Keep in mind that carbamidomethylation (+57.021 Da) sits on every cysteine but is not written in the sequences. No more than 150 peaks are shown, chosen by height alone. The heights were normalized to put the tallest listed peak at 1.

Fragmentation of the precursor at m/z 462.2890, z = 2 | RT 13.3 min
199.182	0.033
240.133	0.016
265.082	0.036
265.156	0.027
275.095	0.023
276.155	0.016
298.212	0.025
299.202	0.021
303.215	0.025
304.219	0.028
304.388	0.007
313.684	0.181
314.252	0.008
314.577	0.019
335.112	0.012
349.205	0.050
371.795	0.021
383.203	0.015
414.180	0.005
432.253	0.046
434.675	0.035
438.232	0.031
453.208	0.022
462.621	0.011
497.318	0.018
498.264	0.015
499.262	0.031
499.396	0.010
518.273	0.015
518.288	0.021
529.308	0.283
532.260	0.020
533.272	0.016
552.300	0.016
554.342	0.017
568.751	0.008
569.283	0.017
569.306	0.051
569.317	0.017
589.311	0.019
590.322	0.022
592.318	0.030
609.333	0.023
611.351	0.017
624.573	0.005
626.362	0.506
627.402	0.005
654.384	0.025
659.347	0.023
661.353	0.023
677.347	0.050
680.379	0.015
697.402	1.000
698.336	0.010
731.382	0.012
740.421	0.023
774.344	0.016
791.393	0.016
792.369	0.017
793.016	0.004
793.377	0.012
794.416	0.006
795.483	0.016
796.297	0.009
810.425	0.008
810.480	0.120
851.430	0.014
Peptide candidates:
1) IIPPAERK | 90%
PTMs: none
Chemical formula: C42H74N12O11
Calculated monoisotopic mass: 922.5600 Da
Error: +3.7 ppm
Share of listed intensity explained: 39%
From protein: Fibronectin type-III domain-containing protein (SAMN05444388_10129, A0A1M5FNX9)
Location: 328-335
Taxon: Flavobacterium johnsoniae
What each peak is:
697.402,y(6)
810.480,y(7)
349.205,y(6)^2
432.253,y(3)
199.182,a(2)
303.215,y(2)
680.379,y(6)-NH3

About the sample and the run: Species sampled: Flavobacterium johnsoniae. Digestion protease: trypsin. Measured on timsTOF Pro.